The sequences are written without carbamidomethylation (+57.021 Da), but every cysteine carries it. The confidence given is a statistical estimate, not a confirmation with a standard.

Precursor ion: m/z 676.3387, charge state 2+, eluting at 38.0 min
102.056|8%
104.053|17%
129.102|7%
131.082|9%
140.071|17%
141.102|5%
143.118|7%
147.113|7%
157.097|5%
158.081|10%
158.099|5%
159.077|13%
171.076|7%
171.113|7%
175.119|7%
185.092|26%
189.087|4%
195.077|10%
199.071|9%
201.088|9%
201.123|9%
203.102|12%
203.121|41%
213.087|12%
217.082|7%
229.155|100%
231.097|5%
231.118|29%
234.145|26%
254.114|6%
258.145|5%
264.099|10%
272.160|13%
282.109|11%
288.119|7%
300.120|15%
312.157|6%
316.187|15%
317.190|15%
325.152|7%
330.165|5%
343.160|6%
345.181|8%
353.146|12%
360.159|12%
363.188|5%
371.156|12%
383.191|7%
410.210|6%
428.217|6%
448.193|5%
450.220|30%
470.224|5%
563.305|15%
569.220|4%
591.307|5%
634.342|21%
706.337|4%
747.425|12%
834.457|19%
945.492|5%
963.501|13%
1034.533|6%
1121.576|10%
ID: ETSAESLALSESK
Assignment confidence: 0.99
Next best: none
Monoisotopic mass: 1350.6515 Da | Error: +8.4 ppm | Share of listed intensity explained: 36% | Protein's organism: Felis catus | Residues whose order the peaks leave open: E1-T2
Ions assigned:
102.056|8% a1
104.053|17% ?
129.102|7% y1-H2O
131.082|9% ?
140.071|17% ?
141.102|5% ?
143.118|7% ?
147.113|7% y1
157.097|5% ?
158.081|10% ?
158.099|5% ?
159.077|13% ?
171.076|7% ?
171.113|7% ?
175.119|7% ?
185.092|26% ?
189.087|4% ?
195.077|10% ?
199.071|9% ?
201.088|9% ?
201.123|9% ?
203.102|12% a2
203.121|41% ?
213.087|12% b2-H2O
217.082|7% ?
229.155|100% ?
231.097|5% b2
231.118|29% ?
234.145|26% y2
254.114|6% ?
258.145|5% ?
264.099|10% ?
272.160|13% internal SLA
282.109|11% ?
288.119|7% internal SAE
300.120|15% b3-H2O
312.157|6% internal ESL-H2O
316.187|15% ?
317.190|15% ?
325.152|7% ?
330.165|5% internal ESL
343.160|6% ?
345.181|8% y3-H2O
353.146|12% ?
360.159|12% ?
363.188|5% y3
371.156|12% b4-H2O
383.191|7% ?
410.210|6% ?
428.217|6% ?
448.193|5% ?
450.220|30% y4
470.224|5% ?
563.305|15% y5
569.220|4% ?
591.307|5% ?
634.342|21% y6
706.337|4% ?
747.425|12% y7
834.457|19% y8
945.492|5% y9-H2O
963.501|13% y9
1034.533|6% y10
1121.576|10% y11

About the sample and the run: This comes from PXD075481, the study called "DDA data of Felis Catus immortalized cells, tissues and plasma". The biological source of the sample is Felis catus. Recorded for this sample: material: brain tissue; health: healthy. The protease here was trypsin. Instrument = Q Exactive HF; fragmentation = HCD.